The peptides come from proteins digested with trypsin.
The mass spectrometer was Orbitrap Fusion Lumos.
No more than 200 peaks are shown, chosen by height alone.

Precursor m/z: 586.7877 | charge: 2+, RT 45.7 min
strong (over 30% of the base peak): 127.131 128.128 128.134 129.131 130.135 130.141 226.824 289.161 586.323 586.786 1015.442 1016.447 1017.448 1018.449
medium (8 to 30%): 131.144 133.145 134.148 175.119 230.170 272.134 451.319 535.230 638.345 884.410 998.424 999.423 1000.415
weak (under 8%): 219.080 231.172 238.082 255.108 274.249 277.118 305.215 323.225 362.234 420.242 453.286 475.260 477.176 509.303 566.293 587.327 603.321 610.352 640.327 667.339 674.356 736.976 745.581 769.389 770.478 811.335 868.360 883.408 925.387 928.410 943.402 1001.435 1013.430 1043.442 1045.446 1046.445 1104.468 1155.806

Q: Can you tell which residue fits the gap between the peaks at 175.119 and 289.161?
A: The peaks are 114.042 apart, matching asparagine (N) with residue mass 114.043.

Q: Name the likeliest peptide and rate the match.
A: (+304.21)-GFEMDNR
Assignment confidence: 0.99

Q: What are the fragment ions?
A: 127.13 = reporter; 128.13 = reporter; 128.13 = reporter; 129.13 = reporter; 130.14 = reporter; 130.14 = reporter; 131.14 = reporter; 133.15 = reporter; 134.15 = reporter; 175.12 = y1; 272.13 = y2-NH3; 289.16 = y2; 305.22 = cleaved tag; 362.23 = b1; 509.30 = b2; 535.23 = y4; 586.79 = parent++; 610.35 = a3; 638.35 = b3; 769.39 = b4; 811.34 = y6; 884.41 = b5

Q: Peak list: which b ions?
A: b1, b2, b3, b4 and b5.

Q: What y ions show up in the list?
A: y1, y2, y4 and y6.

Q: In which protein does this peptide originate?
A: Uncharacterized protein (Bd0382, Q6MQS8), residues 256 to 262.

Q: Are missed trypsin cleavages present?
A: None were missed.